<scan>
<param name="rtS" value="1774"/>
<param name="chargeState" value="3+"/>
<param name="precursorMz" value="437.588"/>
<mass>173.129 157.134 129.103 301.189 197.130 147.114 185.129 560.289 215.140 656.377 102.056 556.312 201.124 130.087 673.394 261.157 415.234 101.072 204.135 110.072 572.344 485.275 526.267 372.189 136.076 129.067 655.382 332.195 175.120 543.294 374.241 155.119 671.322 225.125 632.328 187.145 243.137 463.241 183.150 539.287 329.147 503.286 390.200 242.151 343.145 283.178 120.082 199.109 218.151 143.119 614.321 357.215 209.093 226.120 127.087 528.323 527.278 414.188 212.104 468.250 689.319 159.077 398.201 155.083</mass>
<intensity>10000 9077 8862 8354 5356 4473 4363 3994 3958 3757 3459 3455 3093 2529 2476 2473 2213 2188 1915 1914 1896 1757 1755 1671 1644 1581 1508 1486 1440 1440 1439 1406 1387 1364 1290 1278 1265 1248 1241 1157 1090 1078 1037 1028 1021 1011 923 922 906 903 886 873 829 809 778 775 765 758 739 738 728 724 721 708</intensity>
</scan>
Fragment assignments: 147.114 = y_1 +K, 204.135 = y_2 +G, 301.189 = y_3 +P, 415.234 = y_4 +N, 543.294 = y_5 +Q, 656.377 = y_6 +L, 357.215 = b_3 +KVE, 485.275 = b_4 +Q, 556.312 = b_5 +A, 655.382 = b_6 +V, 129.103 = y_1-H2O, 130.087 = y_1-NH3, 283.178 = y_3-H2O, 526.267 = y_5-NH3, 468.250 = b_4-NH3, 539.287 = b_5-NH3, 329.147 = internal EQA, 101.072 = Imm-Q, 102.056 = Imm-E
Putative peptide: KVEQAVLQNPGK
Conf.: 99%
Modified residues: none; Matched intensity: 38%; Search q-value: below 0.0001; Precursor neutral mass: 1309.742 Da; Residues whose order the peaks leave open: K1-E3
Another precursor seems to contribute: TVTPTNLK [z=2] - 201.124 = b_2, 374.241 = y_3, 572.344 = y_5, 614.321 = b_6, 673.394 = y_6

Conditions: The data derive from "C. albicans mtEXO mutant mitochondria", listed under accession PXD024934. Sample organism: Candida albicans. The sample: material: isolated mitochondria; extract: FASP trypsin digest. Proteolysis was carried out with trypsin. Spectra were acquired by HCD fragmentation; the instrument was LTQ Orbitrap Elite.